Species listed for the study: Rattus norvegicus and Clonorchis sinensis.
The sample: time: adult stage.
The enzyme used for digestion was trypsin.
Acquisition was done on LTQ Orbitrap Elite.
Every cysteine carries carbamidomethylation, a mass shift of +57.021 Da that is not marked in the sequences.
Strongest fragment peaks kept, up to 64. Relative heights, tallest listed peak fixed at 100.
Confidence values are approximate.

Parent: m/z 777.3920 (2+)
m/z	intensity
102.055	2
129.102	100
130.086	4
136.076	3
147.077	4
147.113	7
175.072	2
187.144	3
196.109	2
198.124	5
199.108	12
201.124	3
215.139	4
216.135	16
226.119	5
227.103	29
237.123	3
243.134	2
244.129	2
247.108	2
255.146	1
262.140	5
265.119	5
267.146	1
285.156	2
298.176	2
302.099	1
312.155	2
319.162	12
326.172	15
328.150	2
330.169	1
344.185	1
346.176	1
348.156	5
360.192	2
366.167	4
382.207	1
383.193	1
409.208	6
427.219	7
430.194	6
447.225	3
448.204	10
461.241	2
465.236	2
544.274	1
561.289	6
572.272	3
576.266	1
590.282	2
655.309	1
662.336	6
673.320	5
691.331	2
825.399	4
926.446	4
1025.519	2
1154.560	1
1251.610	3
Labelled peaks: 102.055 -> imm. E | 129.102 -> y_1-H2O | 130.086 -> y_1-NH3 | 136.076 -> imm. Y | 147.077 -> a_2 | 147.113 -> y_1 | 175.072 -> b_2 | 244.129 -> y_2-H2O | 262.140 -> y_2 | 285.156 -> b_3-H2O | 302.099 -> int(EGD) | 312.155 -> int(EVT-H2O) | 319.162 -> y_3 | 326.172 -> int(PEV) | 330.169 -> int(EVT) | 344.185 -> int(TIE) | 348.156 -> int(TYT-H2O) | 366.167 -> int(TYT) | 382.207 -> b_4-H2O | 383.193 -> b_4-NH3 | 427.219 -> int(PEVT) | 430.194 -> y_4-H2O | 448.204 -> y_4 | 465.236 -> int(VTYT) | 561.289 -> y_5 | 590.282 -> int(PEVTY) | 662.336 -> y_6 | 691.331 -> int(PEVTYT) | 825.399 -> y_7 | 926.446 -> y_8 | 1025.519 -> y_9 | 1154.560 -> y_10 | 1251.610 -> y_11
Best candidate: SSKPEVTYTIEGDK - 99%
Modifications: none
Molecular formula: C67H108N16O26
Share of listed intensity explained: 65%
Bonds covered: 12 of 13
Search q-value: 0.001
Organism: Clonorchis sinensis
Neutral mass: 1552.769 Da
Termini: one end was not made by the enzyme
Order not shown by the fragments: none